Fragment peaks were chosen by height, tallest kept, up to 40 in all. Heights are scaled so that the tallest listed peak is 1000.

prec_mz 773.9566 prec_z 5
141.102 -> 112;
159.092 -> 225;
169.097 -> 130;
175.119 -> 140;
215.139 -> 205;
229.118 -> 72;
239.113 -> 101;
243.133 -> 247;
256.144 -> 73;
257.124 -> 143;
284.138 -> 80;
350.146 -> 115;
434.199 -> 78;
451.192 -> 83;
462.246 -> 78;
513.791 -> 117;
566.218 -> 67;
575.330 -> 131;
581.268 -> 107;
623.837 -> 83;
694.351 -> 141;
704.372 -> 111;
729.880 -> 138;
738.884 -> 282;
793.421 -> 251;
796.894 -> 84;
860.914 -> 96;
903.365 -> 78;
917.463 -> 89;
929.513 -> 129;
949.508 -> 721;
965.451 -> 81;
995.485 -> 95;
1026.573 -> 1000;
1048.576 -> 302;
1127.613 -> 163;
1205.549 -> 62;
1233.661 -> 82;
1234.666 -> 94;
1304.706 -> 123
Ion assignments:
* 175.119 = y1 +R
* 462.246 = y3 +WT
* 575.330 = y4 +L
* 704.372 = y5 +E
* 929.513 = y7 +PK
* 1026.573 = y8 +P
* 513.791 = y8++
* 1127.613 = y9 +T
* 738.884 = y12++ +PDH
* 860.914 = y14++ +ED
* 917.463 = y15++ +L
* 169.097 = b2 +AP
* 903.365 = b15++
* 623.837 = y10-H2O++
* 729.880 = y12-H2O++
* 141.102 = a2
* 215.139 = int. LE-CO
* 239.113 = int. HT
* 243.133 = int. LE
* 256.144 = int. PW-CO
* 284.138 = int. PW
* 350.146 = int. PDH
* 451.192 = int. PDHT
* 159.092 = Imm-W
Candidate: APWSMDDNLVHC[Carbamidomethyl]SYEAGVLEDPDHTPPKELWTR, 90%
Modified residues: carbamidomethylation on C12
Molecular formula: C170H249N45O55S2
Monoisotopic mass: 3864.7512 Da
Error: -1.2 ppm
Species: Madurella mycetomatis
Measured neutral mass: 3864.747 Da

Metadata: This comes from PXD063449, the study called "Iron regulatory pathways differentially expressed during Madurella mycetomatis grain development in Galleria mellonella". The sample under study is from Madurella mycetomatis. Mycelia grown 7 days in iron-deplete medium, ground in liquid nitrogen, SDS lysis, FASP tryptic digest; 250 ng peptides on Dionex RSLCnano with Q Exactive, 2 h 13 min gradient, Top15 DDA; Proteome Discoverer search. The sample: strain: MM55; material: mycelia; treatment: iron limitation; time: 7 days; medium: iron-deplete yeast nitrogen base with glucose and glutamine, pH 6.5; extract: SDS lysate, FASP tryptic digest. Cleavage enzyme: trypsin. MS2 spectra: HCD, acquired on Q Exactive.